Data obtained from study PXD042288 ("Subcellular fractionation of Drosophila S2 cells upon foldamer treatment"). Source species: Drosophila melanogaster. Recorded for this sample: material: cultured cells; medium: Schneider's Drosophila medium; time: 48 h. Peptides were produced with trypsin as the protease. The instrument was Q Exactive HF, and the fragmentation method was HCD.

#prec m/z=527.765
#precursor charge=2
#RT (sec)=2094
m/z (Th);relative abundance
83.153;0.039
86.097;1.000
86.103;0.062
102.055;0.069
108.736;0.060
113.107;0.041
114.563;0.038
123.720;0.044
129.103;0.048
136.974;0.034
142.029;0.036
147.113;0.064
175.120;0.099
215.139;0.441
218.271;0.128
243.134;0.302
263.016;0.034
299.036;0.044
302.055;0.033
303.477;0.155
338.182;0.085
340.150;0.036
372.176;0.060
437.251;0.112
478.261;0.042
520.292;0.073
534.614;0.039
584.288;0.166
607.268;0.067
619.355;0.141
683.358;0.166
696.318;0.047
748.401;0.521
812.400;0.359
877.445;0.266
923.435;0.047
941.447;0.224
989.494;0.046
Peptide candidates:
  IEEVM[Oxidation]VYR (99%)
Intensity explained: 78%
Backbone bonds with an ion: 7 of 7
Residues whose order the peaks leave open: none
Peak assignments:
* 86.10 = imm(L/I)
* 102.06 = imm(E)
* 175.12 = y1
* 215.14 = a2
* 243.13 = b2
* 338.18 = y2
* 372.18 = b3
* 437.25 = y3
* 520.29 = y4-CH4SO
* 584.29 = y4
* 619.36 = y5-CH4SO
* 683.36 = y5
* 748.40 = y6-CH4SO
* 812.40 = y6
* 877.45 = y7-CH4SO
* 923.44 = y7-H2O
* 941.45 = y7